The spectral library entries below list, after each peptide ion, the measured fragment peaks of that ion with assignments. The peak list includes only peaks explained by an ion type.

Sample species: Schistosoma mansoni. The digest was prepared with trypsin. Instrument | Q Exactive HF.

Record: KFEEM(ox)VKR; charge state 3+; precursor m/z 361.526
84.045 6.4 imm(E-18)
84.081 100.0 imm(K-17)
102.055 4.5 imm(E)
112.087 1.7 imm(R-17)
120.081 35.7 imm(F)
175.118 13.7 y1
303.213 12.2 y2
395.198 1.7 y6-18(2+)
402.282 8.9 y3
445.739 2.9 y7-64(2+)
477.738 1.6 y7(2+)
485.318 10.7 y4-64
549.317 1.6 y4
614.361 25.6 y5-64
678.358 11.8 y5
743.404 11.6 y6-64
807.399 3.1 y6
Confidence in the match: 99%

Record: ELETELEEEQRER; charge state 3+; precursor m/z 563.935
175.118 41.0 y1
203.102 14.9 int(ET-28)
213.087 23.7 int(ET-18)
215.139 100.0 a2
225.123 41.4 b2-18
231.097 32.7 int(ET)
243.133 21.3 b2
354.165 9.8 b3-18
423.707 13.4 y6(2+)
455.214 17.7 b4-18
571.295 7.5 y4-17
600.287 7.0 y9-18(2+)
609.290 22.9 y9(2+)
700.335 15.5 y5-17
715.332 19.7 y11-18(2+)
829.381 41.1 y6-17
958.416 40.0 y7-17
975.450 18.3 y7
1071.507 12.8 y8-17
1088.528 70.5 y8
1318.624 74.3 y10
1447.664 72.1 y11
Confidence in the match: 99%

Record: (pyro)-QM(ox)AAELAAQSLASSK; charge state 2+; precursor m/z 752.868
104.053 3.7 imm(M)
129.102 13.0 y1-18
130.086 5.8 y1-17
143.081 5.5 int(AA)
147.113 5.3 y1
201.087 5.9 int(AE)
234.144 4.5 y2
259.074 25.7 b2
272.124 12.4 int(AAE)
321.176 12.0 y3
330.111 100.0 b3
373.153 5.2 a4
392.215 15.5 y4
401.148 47.9 b4
505.300 4.5 y5
530.189 23.5 b5
592.330 19.8 y6
643.275 10.0 b6
720.388 5.5 y7
791.425 41.6 y8
844.444 4.6 y9-18
862.461 62.9 y9
975.549 34.2 y10
1104.586 18.2 y11
Confidence in the match: 99%